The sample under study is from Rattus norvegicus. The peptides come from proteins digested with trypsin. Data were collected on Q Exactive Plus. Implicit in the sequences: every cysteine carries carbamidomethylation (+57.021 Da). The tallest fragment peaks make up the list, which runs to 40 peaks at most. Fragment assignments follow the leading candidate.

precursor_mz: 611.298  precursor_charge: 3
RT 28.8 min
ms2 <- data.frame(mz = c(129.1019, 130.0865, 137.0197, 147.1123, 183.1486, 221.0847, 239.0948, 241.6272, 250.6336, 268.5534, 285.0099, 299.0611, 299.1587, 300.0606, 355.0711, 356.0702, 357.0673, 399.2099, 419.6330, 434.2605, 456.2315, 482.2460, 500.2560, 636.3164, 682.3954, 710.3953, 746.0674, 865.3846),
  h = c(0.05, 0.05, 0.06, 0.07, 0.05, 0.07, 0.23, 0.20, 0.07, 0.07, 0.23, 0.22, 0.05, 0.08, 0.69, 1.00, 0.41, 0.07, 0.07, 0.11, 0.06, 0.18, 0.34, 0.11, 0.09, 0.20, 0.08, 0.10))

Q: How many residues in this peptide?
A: It has 16 residues.

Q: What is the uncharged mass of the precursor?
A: Computed: 1830.872 Da. Method: (m/z − 1.00728) × 3.

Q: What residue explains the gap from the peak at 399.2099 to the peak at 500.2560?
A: The residue mass of threonine (T) is 101.0477, which matches the gap of 101.0461.

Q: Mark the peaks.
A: 147.1123 = y1 +K | 434.2605 = y4 +SSL | 636.3164 = y6 +SD | 865.3846 = y8 +ND | 399.2099 = b3 +RQN | 500.2560 = b4 +T | 250.6336 = b4^2 | 299.1587 = b5^2 +P | 710.3953 = b6 +L | 129.1019 = y1-H2O | 130.0865 = y1-NH3 | 482.2460 = b4-H2O | 241.6272 = b4-H2O^2 | 682.3954 = a6

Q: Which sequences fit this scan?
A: RQNTPLQENDSDSSLK
Posterior probability: 0.99

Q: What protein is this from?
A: LIM and calponin homology domains 1 (Limch1, A0A8I5XVC5), residues 1345 to 1360.

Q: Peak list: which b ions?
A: b3, b4, b5 and b6.